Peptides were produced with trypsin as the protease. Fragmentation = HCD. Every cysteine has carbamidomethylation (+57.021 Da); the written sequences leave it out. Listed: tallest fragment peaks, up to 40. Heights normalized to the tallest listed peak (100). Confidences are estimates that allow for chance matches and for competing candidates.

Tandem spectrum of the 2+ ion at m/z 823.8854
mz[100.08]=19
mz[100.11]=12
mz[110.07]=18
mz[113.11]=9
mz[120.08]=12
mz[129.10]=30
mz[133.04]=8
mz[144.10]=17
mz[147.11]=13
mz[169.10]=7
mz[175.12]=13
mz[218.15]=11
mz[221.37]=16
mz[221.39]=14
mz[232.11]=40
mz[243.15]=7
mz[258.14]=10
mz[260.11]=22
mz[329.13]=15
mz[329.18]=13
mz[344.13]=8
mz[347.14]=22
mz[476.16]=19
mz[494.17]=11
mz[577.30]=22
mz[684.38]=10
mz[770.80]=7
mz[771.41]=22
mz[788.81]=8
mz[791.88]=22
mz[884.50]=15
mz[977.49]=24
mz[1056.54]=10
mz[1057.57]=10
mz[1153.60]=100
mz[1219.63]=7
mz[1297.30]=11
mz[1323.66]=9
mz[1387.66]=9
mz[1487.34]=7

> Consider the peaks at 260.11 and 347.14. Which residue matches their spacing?
The distance between the peaks is 87.03, which fits the residue mass of serine (S), 87.03.

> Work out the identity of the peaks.
mz,ion
133.04,a1
175.12,y1
232.11,a2
258.14,int ISG
260.11,b2
329.13,b3-H2O
347.14,b3
476.16,b4-H2O
494.17,b4
577.30,y12++
684.38,y7
771.41,y8
791.88,p-CH4SO++
884.50,y9
1056.54,y11
1153.60,y12
1323.66,y14-CH4SO
1387.66,y14

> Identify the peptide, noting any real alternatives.
CVSM[+15.9949]PGDISGLQGGPR
Estimated probability: 99%

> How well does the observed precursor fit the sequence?
m/z calculated: 823.8849. Resulting error: +0.6 ppm.

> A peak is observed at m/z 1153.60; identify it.
m/z 1153.60 is due to y12, that is, the last 12 residues (PGDISGLQGGPR), charge 1+.

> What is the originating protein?
Patatin-like phospholipase domain-containing protein 6 (PNPLA6, Q8IY17), residues 418 to 433.

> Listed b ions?
b2, b3 and b4.